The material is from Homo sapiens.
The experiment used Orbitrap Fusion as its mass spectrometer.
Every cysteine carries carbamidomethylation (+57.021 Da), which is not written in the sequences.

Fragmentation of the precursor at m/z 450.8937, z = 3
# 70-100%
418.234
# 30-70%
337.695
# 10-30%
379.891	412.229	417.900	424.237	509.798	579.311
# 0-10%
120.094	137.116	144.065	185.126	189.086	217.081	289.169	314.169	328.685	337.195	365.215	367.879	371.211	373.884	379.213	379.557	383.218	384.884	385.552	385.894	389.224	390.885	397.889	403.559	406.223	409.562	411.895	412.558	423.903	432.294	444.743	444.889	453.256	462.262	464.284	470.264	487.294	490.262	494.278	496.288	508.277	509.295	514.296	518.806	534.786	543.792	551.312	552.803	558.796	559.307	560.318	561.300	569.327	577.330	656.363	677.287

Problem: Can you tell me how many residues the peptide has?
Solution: 10 residues.

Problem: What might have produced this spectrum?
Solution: DTLR[+10.0083]T[+79.9663]PPR[+10.0083]ER[+10.0083] (secure)

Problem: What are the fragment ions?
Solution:
| m/z | ion |
|---|---|
| 185.13 | y1 |
| 189.09 | a2 |
| 217.08 | b2 |
| 289.17 | y4(2+) |
| 314.17 | y2 |
| 337.70 | y5(2+) |
| 379.21 | y6-H3PO4(2+) |
| 418.23 | parent-H3PO4(3+) |
| 444.89 | parent-H2O(3+) |
| 462.26 | y3-H2O |
| 470.26 | b8-H3PO4(2+) |
| 490.26 | int PPR[+10.0083]E |
| 518.81 | y8-H3PO4(2+) |
| 534.79 | b9-H3PO4(2+) |
| 558.80 | y8-H2O(2+) |
| 577.33 | y4 |
| 579.31 | b5-H3PO4 |
| 677.29 | b5 |

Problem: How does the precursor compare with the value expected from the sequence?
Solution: Using the theoretical m/z of 450.8938, one obtains an error of -0.2 ppm.